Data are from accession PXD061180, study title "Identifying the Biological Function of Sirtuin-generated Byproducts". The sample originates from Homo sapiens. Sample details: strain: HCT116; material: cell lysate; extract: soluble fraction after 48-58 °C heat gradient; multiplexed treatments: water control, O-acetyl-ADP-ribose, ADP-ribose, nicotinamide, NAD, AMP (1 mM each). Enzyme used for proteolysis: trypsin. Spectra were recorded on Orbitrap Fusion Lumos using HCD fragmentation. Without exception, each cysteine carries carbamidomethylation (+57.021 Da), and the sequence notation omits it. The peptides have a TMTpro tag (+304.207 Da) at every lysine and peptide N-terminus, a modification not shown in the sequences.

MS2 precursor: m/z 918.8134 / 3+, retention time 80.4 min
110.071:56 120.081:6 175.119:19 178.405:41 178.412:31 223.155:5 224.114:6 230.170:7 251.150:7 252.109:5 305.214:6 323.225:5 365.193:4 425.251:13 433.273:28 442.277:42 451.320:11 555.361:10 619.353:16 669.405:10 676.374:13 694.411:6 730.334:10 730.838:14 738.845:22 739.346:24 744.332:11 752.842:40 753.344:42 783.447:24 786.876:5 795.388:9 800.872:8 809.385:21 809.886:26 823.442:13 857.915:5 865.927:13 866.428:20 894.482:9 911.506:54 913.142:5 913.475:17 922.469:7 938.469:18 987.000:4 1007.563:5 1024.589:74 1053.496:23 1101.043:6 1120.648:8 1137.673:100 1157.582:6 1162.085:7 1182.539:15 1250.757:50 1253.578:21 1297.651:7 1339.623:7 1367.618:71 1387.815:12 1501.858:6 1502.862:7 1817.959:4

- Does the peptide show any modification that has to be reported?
  Nope.

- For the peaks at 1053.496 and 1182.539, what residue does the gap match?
  The step is 129.043; glutamate (E) has residue mass 129.043 and matches it.

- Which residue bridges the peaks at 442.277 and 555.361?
  The observed gap, 113.084, agrees with the residue mass of leucine or isoleucine (L/I), 113.084.

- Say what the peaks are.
  175.119: y1 +R; 442.277: y4 +PAV; 555.361: y5 +L; 669.405: y6 +N; 783.447: y7 +N; 911.506: y8 +Q; 1024.589: y9 +L; 1137.673: y10 +L; 1250.757: y11 +L; 1387.815: y12 +H; 694.411: y12++; 1501.858: y13 +N; 433.273: b1 +Q; 619.353: b2 +W; 676.374: b3 +G; 823.442: b4 +F; 938.469: b5 +D; 1053.496: b6 +D; 1182.539: b7 +E; 1253.578: b8 +A; 1367.618: b9 +N; 752.842: b10++ +H; 809.385: b11++ +L; 865.927: b12++ +L; 922.469: b13++ +L; 425.251: y4-NH3; 894.482: y8-NH3; 1007.563: y9-NH3; 1120.648: y10-NH3; 744.332: b10-NH3++; 800.872: b11-NH3++; 1339.623: a9; 913.142: precursor-NH3+++; 223.155: internal HL-CO; 224.114: internal NH-CO; 251.150: internal HL; 252.109: internal NH; 365.193: internal NHL; 110.071: immonium H; 120.081: immonium F; 305.214: whole tag; 753.344: b10++ 13C; 809.886: b11++ 13C; 866.428: b12++ 13C; 913.475: precursor-NH3+++ 13C; 1502.862: y13 13C

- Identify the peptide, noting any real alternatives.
  QWGFDDEANHLLLQNNLPAVR, 99%

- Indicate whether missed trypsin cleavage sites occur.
  None.

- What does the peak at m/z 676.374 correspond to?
  The m/z 676.374 peak is b3, meaning the first 3 residues (QWG), charge 1+.